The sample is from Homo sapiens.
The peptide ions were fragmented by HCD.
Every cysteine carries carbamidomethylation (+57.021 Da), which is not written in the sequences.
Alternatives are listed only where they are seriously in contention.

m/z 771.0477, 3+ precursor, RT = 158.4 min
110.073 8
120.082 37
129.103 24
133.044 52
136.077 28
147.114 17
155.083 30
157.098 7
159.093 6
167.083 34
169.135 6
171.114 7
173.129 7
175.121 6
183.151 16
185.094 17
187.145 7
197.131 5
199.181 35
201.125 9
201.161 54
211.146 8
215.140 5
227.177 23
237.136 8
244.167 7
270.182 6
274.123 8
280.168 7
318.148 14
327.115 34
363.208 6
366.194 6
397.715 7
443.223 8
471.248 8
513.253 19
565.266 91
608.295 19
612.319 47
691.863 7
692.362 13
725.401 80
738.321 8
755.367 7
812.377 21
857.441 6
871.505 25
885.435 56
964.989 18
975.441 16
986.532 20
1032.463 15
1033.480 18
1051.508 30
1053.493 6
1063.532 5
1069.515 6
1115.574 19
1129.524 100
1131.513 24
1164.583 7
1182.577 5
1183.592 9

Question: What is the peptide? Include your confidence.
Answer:
1) HVFEVICPSIPGYGFSEASSK, probability 99%

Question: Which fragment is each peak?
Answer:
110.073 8 imm(H)
120.082 37 imm(F)
129.103 24 y_1-H2O
133.044 52 imm(C(cam))
136.077 28 imm(Y)
147.114 17 y_1
155.083 30 int PG
157.098 7 int PS-CO
159.093 6 unknown
167.083 34 int PS-H2O
169.135 6 unknown
171.114 7 unknown
173.129 7 int SI-CO
175.121 6 unknown
183.151 16 int IP-CO
185.094 17 int PS
187.145 7 unknown
197.131 5 unknown
199.181 35 unknown
201.125 9 int SI
201.161 54 unknown
211.146 8 int IP
215.140 5 unknown
227.177 23 unknown
237.136 8 b_2
244.167 7 unknown
270.182 6 unknown
274.123 8 int IC
280.168 7 unknown
318.148 14 int PGY
327.115 34 unknown
363.208 6 b_6 2+
366.194 6 b_3-H2O
397.715 7 unknown
443.223 8 b_7 2+
471.248 8 unknown
513.253 19 b_4
565.266 91 y_11 2+
608.295 19 y_6
612.319 47 b_5
691.863 7 unknown
692.362 13 unknown
725.401 80 b_6
738.321 8 y_7-NH3
755.367 7 y_7
812.377 21 y_8
857.441 6 a_7
871.505 25 unknown
885.435 56 b_7
964.989 18 unknown
975.441 16 y_9
986.532 20 unknown
1032.463 15 y_10
1033.480 18 unknown
1051.508 30 b_9-H2O
1053.493 6 unknown
1063.532 5 unknown
1069.515 6 b_9
1115.574 19 unknown
1129.524 100 y_11
1131.513 24 unknown
1164.583 7 b_10-H2O
1182.577 5 b_10
1183.592 9 unknown